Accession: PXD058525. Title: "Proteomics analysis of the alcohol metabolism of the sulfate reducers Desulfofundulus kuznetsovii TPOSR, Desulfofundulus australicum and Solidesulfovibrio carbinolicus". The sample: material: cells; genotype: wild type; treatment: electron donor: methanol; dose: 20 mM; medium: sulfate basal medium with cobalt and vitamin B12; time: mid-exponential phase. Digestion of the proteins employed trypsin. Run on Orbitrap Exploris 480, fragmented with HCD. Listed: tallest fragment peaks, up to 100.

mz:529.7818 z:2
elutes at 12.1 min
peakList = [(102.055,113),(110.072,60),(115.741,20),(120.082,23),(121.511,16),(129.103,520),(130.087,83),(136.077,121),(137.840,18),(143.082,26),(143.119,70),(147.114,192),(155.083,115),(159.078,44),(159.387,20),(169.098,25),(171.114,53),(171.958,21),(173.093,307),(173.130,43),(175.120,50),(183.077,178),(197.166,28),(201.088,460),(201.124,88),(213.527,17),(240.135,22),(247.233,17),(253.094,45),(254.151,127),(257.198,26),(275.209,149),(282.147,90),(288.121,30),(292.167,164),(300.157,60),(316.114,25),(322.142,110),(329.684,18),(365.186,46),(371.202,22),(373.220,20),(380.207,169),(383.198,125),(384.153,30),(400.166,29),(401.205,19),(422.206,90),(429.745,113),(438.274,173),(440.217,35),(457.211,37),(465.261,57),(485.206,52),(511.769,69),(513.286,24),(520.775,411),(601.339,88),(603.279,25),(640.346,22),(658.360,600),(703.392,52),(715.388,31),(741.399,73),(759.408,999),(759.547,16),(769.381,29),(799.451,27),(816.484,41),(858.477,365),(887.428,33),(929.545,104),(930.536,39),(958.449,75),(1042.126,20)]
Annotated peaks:
mz,ion
147.114,y1 +K
275.209,y2 +K
438.274,y3 +Y
601.339,y4 +Y
658.360,y5 +G
329.684,y5++
759.408,y6 +T
380.207,y6++
858.477,y7 +V
429.745,y7++
465.261,y8++ +A
201.088,b2 +EA
300.157,b3 +V
401.205,b4 +T
129.103,y1-H2O
130.087,y1-NH3
257.198,y2-H2O
741.399,y6-H2O
371.202,y6-H2O++
183.077,b2-H2O
282.147,b3-H2O
383.198,b4-H2O
440.217,b5-H2O
603.279,b6-H2O
102.055,a1
173.093,a2
520.775,precursor-H2O++
143.119,int(AV-CO)
159.078,int(TG)
171.114,int(AV)
173.130,int(VT-CO)
201.124,int(VT)
292.167,int(YK)
322.142,int(TGY)
485.206,int(TGYY)
136.077,immonium Y
Proposed peptide: EAVTGYYKK 99%
Chemical formula: C49H75N11O15
Calculated mass: 1057.5444 Da
Mass error: +4.4 ppm
Matched intensity: 80%
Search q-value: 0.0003
Protein match: Aminotransferase (C3Y92_19775, A0A4P6HQE7)
Location: 74-82
Stretches of unproven order: none